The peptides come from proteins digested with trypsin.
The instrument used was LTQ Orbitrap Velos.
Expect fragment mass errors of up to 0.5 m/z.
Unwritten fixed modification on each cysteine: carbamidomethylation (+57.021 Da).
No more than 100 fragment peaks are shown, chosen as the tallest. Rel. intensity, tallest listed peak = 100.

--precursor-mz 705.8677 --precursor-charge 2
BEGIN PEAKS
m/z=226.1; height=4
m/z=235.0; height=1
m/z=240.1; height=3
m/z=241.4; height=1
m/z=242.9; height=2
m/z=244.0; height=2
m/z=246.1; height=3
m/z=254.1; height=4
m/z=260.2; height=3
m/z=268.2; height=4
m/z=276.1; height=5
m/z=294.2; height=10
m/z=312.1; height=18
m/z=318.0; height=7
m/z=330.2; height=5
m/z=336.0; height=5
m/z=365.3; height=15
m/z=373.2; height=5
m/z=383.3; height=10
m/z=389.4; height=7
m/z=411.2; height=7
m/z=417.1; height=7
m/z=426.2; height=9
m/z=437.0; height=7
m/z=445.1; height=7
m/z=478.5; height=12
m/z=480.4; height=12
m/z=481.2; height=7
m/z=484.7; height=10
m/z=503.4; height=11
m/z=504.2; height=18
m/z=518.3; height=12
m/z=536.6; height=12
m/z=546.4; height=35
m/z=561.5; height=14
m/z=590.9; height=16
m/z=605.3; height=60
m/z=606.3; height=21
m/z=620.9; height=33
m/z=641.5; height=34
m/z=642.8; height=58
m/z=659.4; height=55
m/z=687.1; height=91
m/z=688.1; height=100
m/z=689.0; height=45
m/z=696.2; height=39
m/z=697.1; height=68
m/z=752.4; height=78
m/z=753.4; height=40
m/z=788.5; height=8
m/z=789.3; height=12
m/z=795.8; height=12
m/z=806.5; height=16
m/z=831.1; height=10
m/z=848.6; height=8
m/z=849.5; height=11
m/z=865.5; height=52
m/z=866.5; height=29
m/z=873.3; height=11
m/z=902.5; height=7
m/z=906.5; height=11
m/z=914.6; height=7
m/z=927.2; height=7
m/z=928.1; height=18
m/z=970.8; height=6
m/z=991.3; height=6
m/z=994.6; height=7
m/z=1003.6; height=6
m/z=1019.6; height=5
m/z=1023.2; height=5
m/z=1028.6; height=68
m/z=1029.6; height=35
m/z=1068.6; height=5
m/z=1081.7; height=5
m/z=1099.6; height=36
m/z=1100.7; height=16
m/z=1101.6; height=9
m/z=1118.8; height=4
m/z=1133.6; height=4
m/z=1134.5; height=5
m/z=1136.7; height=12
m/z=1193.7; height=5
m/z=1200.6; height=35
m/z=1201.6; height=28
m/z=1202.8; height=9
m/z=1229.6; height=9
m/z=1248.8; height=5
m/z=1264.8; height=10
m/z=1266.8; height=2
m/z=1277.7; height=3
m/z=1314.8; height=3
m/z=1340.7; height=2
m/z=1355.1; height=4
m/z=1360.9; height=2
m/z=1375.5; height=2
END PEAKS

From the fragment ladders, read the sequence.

The precursor ion at m/z 705.8677 carries charge 2+, so its neutral mass is 1409.721 Da.

y series from the C-terminal end, starting value H2O + H+ (19.018):
y2 276.1: +257.1 = tentatively A + W, or C(+57.02) + P, or E + K/Q, or R + T, order unknown
y4 504.2: +228.1 = tentatively D + L/I, or E + V, or M + P, or N + N, order unknown
y5 605.3: +101.1 = T
y6 752.4: +147.1 = F
y7 865.5: +113.1 = L/I
y8 1028.6: +163.1 = Y
y9 1099.6: +71.0 = A
y10 1200.6: +101.0 = T
Going from the last y ion to the whole peptide (MH+): 210.1 = tentatively L/I + P, order unknown

b series (read from the N-terminus; start 1.007, a proton):
b? 312.1: +311.1 = a stretch that the mass alone does not identify
b? 383.3: +71.2 = A
b? 546.4: +163.1 = Y
b? 659.4: +113.0 = L/I
b? 806.5: +147.1 = F

So far the sequence reads <210.1>TAYLFT<228.1><257.1>, with masses in place of the unread parts. Read L as L or I.

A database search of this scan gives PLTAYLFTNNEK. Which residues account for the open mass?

210.1 Da is PL, whose residues add up to 210.137.
228.1 Da is NN, whose residues add up to 228.086.
257.1 Da is EK, whose residues add up to 257.138.
Whole peptide: calculated 1409.719 Da, measured 1409.721.

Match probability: 0.99
Explained peaks: y2 = 276.1, b3-18 = 294.2, b3 = 312.1, b4-18 = 365.3, y3-17 = 373.2, b4 = 383.3, y4 = 504.2, a5 = 518.3, b5 = 546.4, y5 = 605.3, y5 13C = 606.3, b6-18 = 641.5, b6 = 659.4, precursor-18^2 = 697.1, y6 = 752.4, y6 13C = 753.4, b7-18 = 788.5, b7 = 806.5, y7 = 865.5, y7 13C = 866.5, b9-18 = 1003.6, y8 = 1028.6, y8 13C = 1029.6, y9-18 = 1081.7, y9 = 1099.6, y9 13C = 1100.7, y10 = 1200.6, y10 13C = 1201.6